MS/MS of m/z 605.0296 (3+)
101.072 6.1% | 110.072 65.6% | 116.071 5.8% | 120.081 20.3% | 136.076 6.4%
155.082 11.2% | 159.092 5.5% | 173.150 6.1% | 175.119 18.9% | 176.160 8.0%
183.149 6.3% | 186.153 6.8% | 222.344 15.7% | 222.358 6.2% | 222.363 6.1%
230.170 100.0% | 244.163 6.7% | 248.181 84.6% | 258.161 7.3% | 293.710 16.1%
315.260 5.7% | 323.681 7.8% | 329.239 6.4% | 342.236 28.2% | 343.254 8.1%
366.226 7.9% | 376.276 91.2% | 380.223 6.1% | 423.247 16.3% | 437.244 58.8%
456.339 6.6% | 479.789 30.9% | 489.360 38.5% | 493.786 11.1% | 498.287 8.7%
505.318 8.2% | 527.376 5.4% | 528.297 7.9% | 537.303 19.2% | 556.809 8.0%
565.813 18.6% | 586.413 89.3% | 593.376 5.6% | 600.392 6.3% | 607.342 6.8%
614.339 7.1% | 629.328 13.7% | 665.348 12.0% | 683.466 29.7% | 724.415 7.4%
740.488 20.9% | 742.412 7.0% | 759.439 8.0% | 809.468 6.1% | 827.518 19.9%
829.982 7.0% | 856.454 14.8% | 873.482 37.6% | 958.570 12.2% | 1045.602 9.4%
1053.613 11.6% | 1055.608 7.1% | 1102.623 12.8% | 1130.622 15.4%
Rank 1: [TMT6plex]-REMLNISGPPLK[TMT6plex]
How sure: 99%
Formula: C75[13C]8H143N19[15N]2O21S; Mass error: -1.5 ppm; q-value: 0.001; Protein: Cytosol aminopeptidase (Lap3, Q9CPY7); Location: 68-79; Measured neutral mass: 1812.067 Da
Peak annotations:
155.082,internal GP
230.170,intact tag
258.161,b2++
293.710,y3++
323.681,b3++
342.236,y4++
376.276,y1
380.223,b4++
437.244,b5++
489.360,y2
493.786,b6++
498.287,b2-NH3
528.297,b7-H2O++
537.303,b7++
556.809,b8-H2O++
565.813,b8++
586.413,y3
614.339,b9++
629.328,b3-NH3
683.466,y4
740.488,y5
742.412,b4-NH3
759.439,b4
827.518,y6
856.454,b5-NH3
873.482,b5
1102.623,a8
1130.622,b8

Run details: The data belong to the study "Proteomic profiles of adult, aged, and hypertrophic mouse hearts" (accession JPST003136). The sample analysed here came from Mus musculus. The sample: strain: C57BL/6J; material: heart left ventricle. The proteins were cleaved with trypsin. Recorded with HCD fragmentation (instrument: Q Exactive).